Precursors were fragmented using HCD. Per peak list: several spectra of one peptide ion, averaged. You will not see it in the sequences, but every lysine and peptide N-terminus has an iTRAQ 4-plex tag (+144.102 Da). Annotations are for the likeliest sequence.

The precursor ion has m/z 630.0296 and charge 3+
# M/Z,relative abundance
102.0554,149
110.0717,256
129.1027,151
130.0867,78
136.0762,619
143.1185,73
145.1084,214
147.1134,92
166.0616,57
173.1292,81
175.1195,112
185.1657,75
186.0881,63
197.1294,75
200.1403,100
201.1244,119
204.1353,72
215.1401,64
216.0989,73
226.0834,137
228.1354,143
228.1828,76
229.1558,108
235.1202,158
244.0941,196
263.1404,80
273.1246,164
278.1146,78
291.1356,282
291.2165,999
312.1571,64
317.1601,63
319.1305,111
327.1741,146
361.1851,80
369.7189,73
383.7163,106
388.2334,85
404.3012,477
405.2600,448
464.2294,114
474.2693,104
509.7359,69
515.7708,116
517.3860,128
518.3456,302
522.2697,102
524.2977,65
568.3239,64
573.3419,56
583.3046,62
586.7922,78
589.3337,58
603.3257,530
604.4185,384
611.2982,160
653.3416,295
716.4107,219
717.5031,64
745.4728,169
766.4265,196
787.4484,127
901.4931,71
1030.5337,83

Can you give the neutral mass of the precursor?
Computed: 1887.067 Da. Method: (m/z − 1.00728) × 3.

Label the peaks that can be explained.
102.0554  imm. E
145.1084  intact tag
291.2165  y1
388.2334  y2-NH3
405.2600  y2
518.3456  y3
603.3257  b5
716.4107  b6
745.4728  y5
787.4484  b7
901.4931  b8
1030.5337  b9

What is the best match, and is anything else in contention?
SLSGNIANEINLINK
Estimated confidence: very strong

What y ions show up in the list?
y1, y2, y3 and y5.